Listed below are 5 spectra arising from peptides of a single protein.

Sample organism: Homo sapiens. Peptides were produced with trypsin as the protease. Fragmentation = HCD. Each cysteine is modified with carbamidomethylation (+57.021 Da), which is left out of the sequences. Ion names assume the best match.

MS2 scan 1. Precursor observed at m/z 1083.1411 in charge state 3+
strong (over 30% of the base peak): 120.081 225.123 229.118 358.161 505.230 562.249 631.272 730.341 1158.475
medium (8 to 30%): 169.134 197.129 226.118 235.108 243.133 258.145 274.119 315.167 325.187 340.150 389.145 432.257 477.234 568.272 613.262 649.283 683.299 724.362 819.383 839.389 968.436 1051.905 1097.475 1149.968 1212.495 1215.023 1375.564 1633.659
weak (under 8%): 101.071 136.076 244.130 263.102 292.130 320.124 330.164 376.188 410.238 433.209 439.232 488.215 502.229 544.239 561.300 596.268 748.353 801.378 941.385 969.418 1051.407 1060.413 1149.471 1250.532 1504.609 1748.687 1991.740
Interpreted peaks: y3 +REK 432.257, y4 +E 561.300, y5 +Y 724.362, y6 +D 839.389, y7 +E 968.436, y8 +E 1097.475, y9 +D 1212.495, y10 +Y 1375.564, y11 +E 1504.609, y12 +E 1633.659, y13 +D 1748.687, y16++ +QNE 1060.413, y18++ +PV 1158.475, y19++ +L 1215.023, y20++ +A 1250.532, b2 +[Acetyl]-SL 243.133, b3 +D 358.161, b4 +F 505.230, b5 +G 562.249, b6 +S 649.283, b7 +V 748.353, b8 +A 819.383, y2-H2O 258.145, y16-H2O++ 1051.407, y16-NH3++ 1051.905, y18-H2O++ 1149.471, y18-NH3++ 1149.968, b2-H2O 225.123, b3-H2O 340.150, b5-H2O 544.239, b6-H2O 631.272, b7-H2O 730.341, b8-H2O 801.378, a3 330.164, a4 477.234, internal PV-CO 169.134, internal PV 197.129, internal GSV-H2O 226.118, internal LD 229.118, internal DF-CO 235.108, internal GSV 244.130, internal DF 263.102, internal FGS-H2O 274.119, internal FGS 292.130, internal GSVA 315.167, internal DFG 320.124, internal PVQ 325.187, internal LDF 376.188, internal LDFG 433.209, internal PVQN 439.232, internal PVQNE 568.272, internal PVQNED 683.299, Imm-Q 101.071, Imm-F 120.081, Imm-Y 136.076
Best candidate: [Acetyl]-SLDFGSVALPVQNEDEEYDEEDYEREK (confidence 0.99)

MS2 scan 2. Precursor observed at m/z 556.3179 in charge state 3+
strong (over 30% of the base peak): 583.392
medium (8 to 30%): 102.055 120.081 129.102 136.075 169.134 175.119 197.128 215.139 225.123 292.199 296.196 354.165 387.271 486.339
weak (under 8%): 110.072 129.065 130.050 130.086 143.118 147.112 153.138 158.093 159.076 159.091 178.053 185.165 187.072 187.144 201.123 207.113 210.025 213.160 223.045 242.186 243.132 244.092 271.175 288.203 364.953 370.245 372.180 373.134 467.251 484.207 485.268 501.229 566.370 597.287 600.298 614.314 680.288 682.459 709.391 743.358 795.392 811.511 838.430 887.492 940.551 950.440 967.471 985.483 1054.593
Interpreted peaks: y1 +R 175.119, y2 +I 288.203, y3 +V 387.271, y4 +V 486.339, y5 +P 583.392, y5++ 292.199, y6 +V 682.459, y7 +E 811.511, y8 +E 940.551, y9 +N 1054.593, b2 +EL 243.132, b3 +E 372.180, b4 +L 485.268, b8 985.483, y1-NH3 158.093, y2-NH3 271.175, y3-NH3 370.245, y5-NH3 566.370, b2-H2O 225.123, b3-H2O 354.165, b4-H2O 467.251, b6-H2O 709.391, b7-H2O 838.430, b8-H2O 967.471, a1 102.055, a2 215.139, internal VP-CO 169.134, internal VI-CO 185.165, internal VP 197.128, internal VI 213.160, internal LK 242.186, internal NE 244.092, internal VPV 296.196, internal NEE 373.134, internal KNEE 501.229
Best candidate: ELELKNEEVPVVIR (confidence 0.99)

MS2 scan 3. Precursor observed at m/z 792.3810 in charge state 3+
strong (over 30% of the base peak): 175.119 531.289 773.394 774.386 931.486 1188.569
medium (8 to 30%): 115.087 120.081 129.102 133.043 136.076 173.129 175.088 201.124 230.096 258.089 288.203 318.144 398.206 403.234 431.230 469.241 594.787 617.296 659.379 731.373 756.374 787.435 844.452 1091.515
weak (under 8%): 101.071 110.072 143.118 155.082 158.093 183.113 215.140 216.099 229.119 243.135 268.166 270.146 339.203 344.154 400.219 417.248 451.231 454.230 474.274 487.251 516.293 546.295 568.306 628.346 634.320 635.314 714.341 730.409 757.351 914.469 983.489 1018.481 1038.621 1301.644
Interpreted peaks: y1 +R 175.119, y2 +L 288.203, y3 +E 417.248, y4 +E 546.295, y5 +L 659.379, y6 +A 730.409, y7 +G 787.435, y8 +G 844.452, y9 +S 931.486, y10 +C 1091.515, y11 +P 1188.569, y11++ 594.787, y12 +L 1301.644, b2 +SL 201.124, b6 487.251, b10 914.469, y1-NH3 158.093, y3-NH3 400.219, b2-H2O 183.113, b3-H2O 270.146, b5-H2O 398.206, b6-H2O 469.241, a2 173.129, internal IE-CO 215.140, internal SAG 216.099, internal PC-CO 230.096, internal IE 243.135, internal PC 258.089, Imm-C(cam) 133.043
Best candidate: SLSAGAIENACLPCSGGALEELR (confidence 0.99)

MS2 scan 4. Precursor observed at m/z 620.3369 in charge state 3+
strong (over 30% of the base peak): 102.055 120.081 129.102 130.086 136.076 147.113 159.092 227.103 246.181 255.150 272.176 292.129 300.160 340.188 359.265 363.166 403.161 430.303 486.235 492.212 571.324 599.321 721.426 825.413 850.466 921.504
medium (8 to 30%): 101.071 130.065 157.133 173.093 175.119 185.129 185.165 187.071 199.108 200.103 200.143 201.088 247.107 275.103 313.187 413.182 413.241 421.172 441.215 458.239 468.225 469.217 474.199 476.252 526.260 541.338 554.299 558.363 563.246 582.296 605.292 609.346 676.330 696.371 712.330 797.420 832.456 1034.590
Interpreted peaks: y1 +K 147.113, y2 +V 246.181, y3 +L 359.265, y4 +A 430.303, y5 +Q 558.363, y6 +Y 721.426, y7 +E 850.466, y8 +A 921.504, y9 +L 1034.590, b4 486.235, b5 +L 599.321, b6 +P 696.371, b7 +E 825.413, y1-H2O 129.102, y1-NH3 130.086, y5-NH3 541.338, y7-H2O 832.456, b4-H2O 468.225, a2 272.176, a4 458.239, a5 571.324, a7 797.420, internal LA-CO 157.133, internal AE-CO 173.093, internal LA 185.129, internal GE 187.071, internal PE-CO 199.108, internal QA 200.103, internal AE 201.088, internal PE 227.103, internal YQ 292.129, internal QAL 313.187, internal ELP 340.188, internal YQA 363.166, internal EYQ-H2O 403.161, internal LGEL 413.241, internal EYQ 421.172, internal YQAL 476.252, internal AEYQ 492.212, Imm-Q 101.071, Imm-E 102.055, Imm-Y 136.076, Imm-W 159.092
Best candidate: WLGELPELAEYQALVK (confidence 0.99)

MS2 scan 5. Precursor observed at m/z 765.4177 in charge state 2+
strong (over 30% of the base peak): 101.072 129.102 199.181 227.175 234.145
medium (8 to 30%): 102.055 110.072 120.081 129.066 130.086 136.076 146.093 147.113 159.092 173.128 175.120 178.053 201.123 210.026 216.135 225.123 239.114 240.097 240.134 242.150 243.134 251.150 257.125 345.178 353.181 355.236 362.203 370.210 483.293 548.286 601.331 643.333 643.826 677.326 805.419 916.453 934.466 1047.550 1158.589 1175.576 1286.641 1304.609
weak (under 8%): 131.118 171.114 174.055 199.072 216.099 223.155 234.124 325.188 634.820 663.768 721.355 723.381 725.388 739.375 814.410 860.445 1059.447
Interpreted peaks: y1 +K 147.113, y2 +S 234.145, y3 +Q 362.203, y4 +W 548.286, y5 +E 677.326, y6 +K 805.419, y7 +E 934.466, y8 +L 1047.550, b2 +LI 227.175, b3 +Q 355.236, b4 +Q 483.293, y1-H2O 129.102, y1-NH3 130.086, y2-H2O 216.135, y3-NH3 345.178, y7-H2O 916.453, y9-NH3 1158.589, y10-NH3 1286.641, y10-H2O++ 643.333, y10-NH3++ 643.826, a2 199.181, internal QS 216.099, internal LE-H2O 225.123, internal IQ 242.150, internal LE 243.134, internal QQ 257.125, internal IQQ 370.210, Imm-Q 101.072, Imm-E 102.055, Imm-W 159.092
Best candidate: LIQQLEKEWQSK (confidence 0.99)

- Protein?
  Centrosomal protein of 152 kDa (CEP152, O94986).